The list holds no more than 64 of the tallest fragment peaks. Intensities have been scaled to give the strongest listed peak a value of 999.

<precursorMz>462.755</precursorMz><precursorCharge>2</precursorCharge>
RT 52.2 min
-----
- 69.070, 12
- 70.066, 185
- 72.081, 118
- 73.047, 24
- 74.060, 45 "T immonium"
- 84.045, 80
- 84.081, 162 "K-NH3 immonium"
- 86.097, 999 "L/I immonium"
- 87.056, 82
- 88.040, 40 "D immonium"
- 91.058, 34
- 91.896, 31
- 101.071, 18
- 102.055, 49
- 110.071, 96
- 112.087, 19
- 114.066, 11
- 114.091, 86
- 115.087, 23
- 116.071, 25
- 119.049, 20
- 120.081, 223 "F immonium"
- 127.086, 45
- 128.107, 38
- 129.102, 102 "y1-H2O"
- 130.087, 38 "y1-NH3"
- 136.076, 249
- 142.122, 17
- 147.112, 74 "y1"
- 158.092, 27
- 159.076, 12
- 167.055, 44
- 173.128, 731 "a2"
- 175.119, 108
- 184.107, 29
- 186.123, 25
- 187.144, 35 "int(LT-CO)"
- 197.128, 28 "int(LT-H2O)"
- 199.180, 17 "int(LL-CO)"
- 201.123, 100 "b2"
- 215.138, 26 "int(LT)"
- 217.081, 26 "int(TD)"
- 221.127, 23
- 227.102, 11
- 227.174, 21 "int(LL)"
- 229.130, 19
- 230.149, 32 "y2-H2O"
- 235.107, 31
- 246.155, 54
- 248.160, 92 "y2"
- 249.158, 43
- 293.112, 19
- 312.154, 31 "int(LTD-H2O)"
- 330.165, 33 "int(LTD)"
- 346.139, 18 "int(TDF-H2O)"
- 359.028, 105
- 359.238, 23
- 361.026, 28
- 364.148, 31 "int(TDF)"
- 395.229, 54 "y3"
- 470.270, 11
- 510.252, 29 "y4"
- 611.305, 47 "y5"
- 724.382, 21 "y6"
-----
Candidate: SLLTDFTK (confidence 90%)
Mods: none
Calculated monoisotopic mass: 923.4964 Da
Backbone bonds with an ion: 6 of 7
Protein: Afamin (AFM, A0A6I9IGR6)
Position in protein: 568-575
Protein's organism: Vicugna pacos

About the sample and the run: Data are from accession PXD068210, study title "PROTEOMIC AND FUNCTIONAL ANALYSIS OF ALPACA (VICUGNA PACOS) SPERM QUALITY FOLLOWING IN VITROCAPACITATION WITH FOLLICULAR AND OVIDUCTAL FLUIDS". Species sampled: Vicugna pacos. Recorded for this sample: material: follicular fluid; time: preovulatory (7-9 mm follicles). The proteins underwent trypsin digestion. The instrument was Q Exactive, and the fragmentation method was HCD.